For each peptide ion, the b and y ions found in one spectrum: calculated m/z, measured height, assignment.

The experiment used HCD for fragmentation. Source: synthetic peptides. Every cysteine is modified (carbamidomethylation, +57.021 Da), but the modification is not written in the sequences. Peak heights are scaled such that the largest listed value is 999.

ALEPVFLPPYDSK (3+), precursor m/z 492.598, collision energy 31
147.113	80 "y1"
185.128	190 "b2"
234.145	30 "y2"
305.148	70 "y5^2"
314.171	70 "b3"
349.172	60 "y3"
353.674	629 "y6^2"
411.224	40 "b4"
510.292	140 "b5"
512.235	60 "y4"
609.288	450 "y5"
657.361	350 "b6"
706.341	999 "y6"
770.445	70 "b7"
819.425	50 "y7"
966.493	40 "y8"

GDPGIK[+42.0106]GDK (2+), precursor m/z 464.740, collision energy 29
147.113	40 "y1"
173.056	50 "b2"
319.161	30 "y3"
378.716	999 "y7^2"
489.267	70 "y4"
602.351	50 "y5"
610.320	60 "b6"
659.372	140 "y6"
756.425	150 "y7"

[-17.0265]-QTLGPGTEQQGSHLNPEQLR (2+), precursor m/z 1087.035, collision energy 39
175.119	330 "y1"
213.087	40 "b2"
288.203	150 "y2"
326.171	120 "b3"
383.193	220 "b4"
416.262	290 "y3"
480.245	40 "b5"
537.267	120 "b6"
545.304	50 "y4"
638.314	70 "b7"
642.357	999 "y5"
756.400	569 "y6"
767.357	60 "b8"
869.484	340 "y7"
895.943	20 "y16^2"
1006.543	270 "y8"
1023.474	10 "b10"
1093.575	150 "y9"
1150.596	420 "y10"
1278.655	190 "y11"
1406.714	140 "y12"
1531.714	20 "b15"
1535.756	90 "y13"
1636.804	30 "y14"
1790.878	20 "y16"

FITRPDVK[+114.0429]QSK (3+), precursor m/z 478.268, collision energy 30
147.113	20 "y1"
234.145	50 "y2"
261.160	30 "b2"
362.207	20 "b3"
458.248	10 "y7^2"
536.299	30 "y8^2"
586.823	999 "y9^2"
604.341	20 "y4"
615.361	20 "b5"
643.365	330 "y10^2"
703.410	30 "y5"
730.388	20 "b6"
915.489	30 "y7"

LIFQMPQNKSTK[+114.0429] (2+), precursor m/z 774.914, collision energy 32
227.175	220 "b2"
261.156	30 "y1"
374.244	60 "b3"
458.746	90 "y7^2"
502.302	70 "b4"
524.266	60 "y8^2"
577.330	50 "y4"
633.343	30 "b5"
661.830	20 "y10^2"
691.373	80 "y5"
819.432	40 "y6"
916.485	999 "y7"
1047.525	350 "y8"
1175.584	90 "y9"
1322.652	160 "y10"